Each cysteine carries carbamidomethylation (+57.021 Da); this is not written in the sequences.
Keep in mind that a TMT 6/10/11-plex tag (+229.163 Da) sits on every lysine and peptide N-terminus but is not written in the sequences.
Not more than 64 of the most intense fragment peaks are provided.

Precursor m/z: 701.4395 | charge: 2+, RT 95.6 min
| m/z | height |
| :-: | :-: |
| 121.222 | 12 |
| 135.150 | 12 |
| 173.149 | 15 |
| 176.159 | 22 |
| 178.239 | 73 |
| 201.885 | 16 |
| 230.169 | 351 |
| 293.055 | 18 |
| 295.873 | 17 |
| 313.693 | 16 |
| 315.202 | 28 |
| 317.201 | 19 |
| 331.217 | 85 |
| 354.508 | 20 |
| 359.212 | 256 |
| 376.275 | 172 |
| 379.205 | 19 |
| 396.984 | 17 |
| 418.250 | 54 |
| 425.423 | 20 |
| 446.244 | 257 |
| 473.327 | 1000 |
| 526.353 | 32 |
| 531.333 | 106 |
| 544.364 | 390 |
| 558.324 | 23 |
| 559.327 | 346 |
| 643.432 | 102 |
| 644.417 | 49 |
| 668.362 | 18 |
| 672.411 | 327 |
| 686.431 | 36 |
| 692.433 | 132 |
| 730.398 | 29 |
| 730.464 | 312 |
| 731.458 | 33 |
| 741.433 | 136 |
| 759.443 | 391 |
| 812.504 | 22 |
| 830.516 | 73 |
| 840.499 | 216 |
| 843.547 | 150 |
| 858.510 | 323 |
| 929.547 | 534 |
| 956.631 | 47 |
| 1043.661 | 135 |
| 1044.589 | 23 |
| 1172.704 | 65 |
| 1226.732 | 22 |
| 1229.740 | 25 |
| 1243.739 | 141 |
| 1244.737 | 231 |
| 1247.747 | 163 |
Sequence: ESLLSVAPK - 0.99
PTMs: only the fixed ones | Calculated mass: 1400.8645 Da | Mass error: -0.0 ppm | Cleavages seen: 8 of 8 | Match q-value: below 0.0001 | From protein: 4-aminobutyrate aminotransferase, mitochondrial (ABAT, A0ABI7WPM3) | Location: 145-153 | Organism: Felis catus | Neutral mass: 1400.864 Da | Order taken from the database: none
Peak annotations: intact tag 230.169, a1 331.217, b1 359.212, y1 376.275, a2 418.250, b2 446.244, y2 473.327, y3-18 526.353, a3 531.333, y3 544.364, b3 559.327, y4 643.432, a4 644.417, b4 672.411, prec-18^2 692.433, y5 730.464, b5-18 741.433, b5 759.443, a6 830.516, b6-18 840.499, y6 843.547, b6 858.510, b7 929.547, y7 956.631, y8 1043.661

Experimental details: This one is from Felis catus. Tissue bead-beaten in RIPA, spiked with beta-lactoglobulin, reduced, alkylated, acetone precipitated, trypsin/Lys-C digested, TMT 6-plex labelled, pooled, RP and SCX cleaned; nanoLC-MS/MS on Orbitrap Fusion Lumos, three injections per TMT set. Recorded for this sample: material: kidney cortex. The enzyme used for digestion was trypsin. Source instrument: Orbitrap Fusion Lumos.